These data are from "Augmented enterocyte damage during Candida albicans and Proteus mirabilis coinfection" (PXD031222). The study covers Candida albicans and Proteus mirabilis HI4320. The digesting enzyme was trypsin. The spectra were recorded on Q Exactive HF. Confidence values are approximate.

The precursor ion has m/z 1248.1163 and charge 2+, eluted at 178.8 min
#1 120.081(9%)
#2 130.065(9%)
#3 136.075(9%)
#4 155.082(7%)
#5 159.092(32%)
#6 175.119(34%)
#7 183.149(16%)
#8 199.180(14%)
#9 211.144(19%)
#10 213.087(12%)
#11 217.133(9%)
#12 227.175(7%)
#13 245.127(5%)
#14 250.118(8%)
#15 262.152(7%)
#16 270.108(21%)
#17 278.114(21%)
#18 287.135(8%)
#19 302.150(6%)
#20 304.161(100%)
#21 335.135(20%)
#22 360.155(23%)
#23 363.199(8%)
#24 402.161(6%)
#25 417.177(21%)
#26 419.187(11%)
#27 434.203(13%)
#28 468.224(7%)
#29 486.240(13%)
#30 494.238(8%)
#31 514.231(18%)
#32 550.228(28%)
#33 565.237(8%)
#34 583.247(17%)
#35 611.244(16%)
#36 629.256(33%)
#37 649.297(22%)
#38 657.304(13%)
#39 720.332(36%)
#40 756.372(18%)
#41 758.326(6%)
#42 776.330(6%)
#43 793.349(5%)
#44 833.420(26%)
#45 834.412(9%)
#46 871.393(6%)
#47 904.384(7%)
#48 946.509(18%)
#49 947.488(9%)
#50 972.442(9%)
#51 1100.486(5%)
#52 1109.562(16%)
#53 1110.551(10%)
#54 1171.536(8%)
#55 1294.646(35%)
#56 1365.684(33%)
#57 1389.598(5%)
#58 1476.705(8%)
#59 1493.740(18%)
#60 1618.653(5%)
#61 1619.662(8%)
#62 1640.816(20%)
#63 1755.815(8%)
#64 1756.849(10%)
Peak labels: 175.12 -> y1 | 304.16 -> y2 | 419.19 -> y3 | 550.23 -> y4 | 649.30 -> y5 | 720.33 -> y6 | 833.42 -> y7 | 946.51 -> y8 | 1109.56 -> y9 | 1294.65 -> y11 | 1365.68 -> y12 | 1493.74 -> y13 | 1640.82 -> y14 | 227.18 -> b2 | 287.14 -> y2-NH3 | 402.16 -> y3-NH3 | 1476.71 -> y13-NH3 | 199.18 -> a2 | 155.08 -> int GP | 183.15 -> int LP-CO | 211.14 -> int LP | 213.09 -> int PD | 217.13 -> int PF-CO | 245.13 -> int PF | 270.11 -> int PDG | 302.15 -> int GPF | 360.16 -> int PFD | 417.18 -> int DGPF | 514.23 -> int PDGPF | 629.26 -> int PDGPFD | 120.08 -> imm. F | 136.08 -> imm. Y
Candidate: LLPDGPFDFQAGQYLLAVMDER (near certain, 99%)
Formula: C114H171N27O34S; Share of listed intensity explained: 66%; Backbone bonds with an ion: 14 of 21
Likely also present: NYGVIYDTNAWTDVLPLWGGDSMAQTDVYMTSR/3 at m/z 1247.24, with 262.15 -> y2 | 278.11 -> b2 | 335.14 -> b3 | 363.20 -> y3 | 434.20 -> b4 | 494.24 -> y4 | 657.30 -> y5 | 756.37 -> y6 | 871.39 -> y7 | 972.44 -> y8 | 1171.54 -> y10